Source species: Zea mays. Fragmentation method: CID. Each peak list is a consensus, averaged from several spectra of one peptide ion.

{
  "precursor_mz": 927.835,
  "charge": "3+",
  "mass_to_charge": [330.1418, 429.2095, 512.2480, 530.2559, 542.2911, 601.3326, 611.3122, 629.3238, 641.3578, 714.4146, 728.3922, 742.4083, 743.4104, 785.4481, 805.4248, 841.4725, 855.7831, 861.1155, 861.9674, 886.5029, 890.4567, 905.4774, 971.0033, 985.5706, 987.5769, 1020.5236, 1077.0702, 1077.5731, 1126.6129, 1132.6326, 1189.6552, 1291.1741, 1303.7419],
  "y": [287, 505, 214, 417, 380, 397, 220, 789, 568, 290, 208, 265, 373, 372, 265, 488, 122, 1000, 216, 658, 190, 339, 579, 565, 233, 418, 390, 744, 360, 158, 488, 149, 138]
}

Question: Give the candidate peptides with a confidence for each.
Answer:
* LSPTMVLVMSLC(cam)FIGFVTALHIFGK (99%)

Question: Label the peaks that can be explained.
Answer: internal PTM 330.1418, internal PTMV 429.2095, b5-H2O 512.2480, b5 530.2559, internal PTMVL 542.2911, y5 601.3326, b6-H2O 611.3122, b6 629.3238, internal PTMVLV 641.3578, y6 714.4146, b7 742.4083, y7 785.4481, y14^2+ 805.4248, b8 841.4725, y23^3+ 861.1155, y15^2+ 861.9674, y8 886.5029, y16^2+ 905.4774, y17^2+ 971.0033, y9 985.5706, y18^2+ 1020.5236, y19^2+ 1077.0702, y19^2+ isotope 1077.5731, y20^2+ 1126.6129, y10 1132.6326, y11 1189.6552, y23^2+ 1291.1741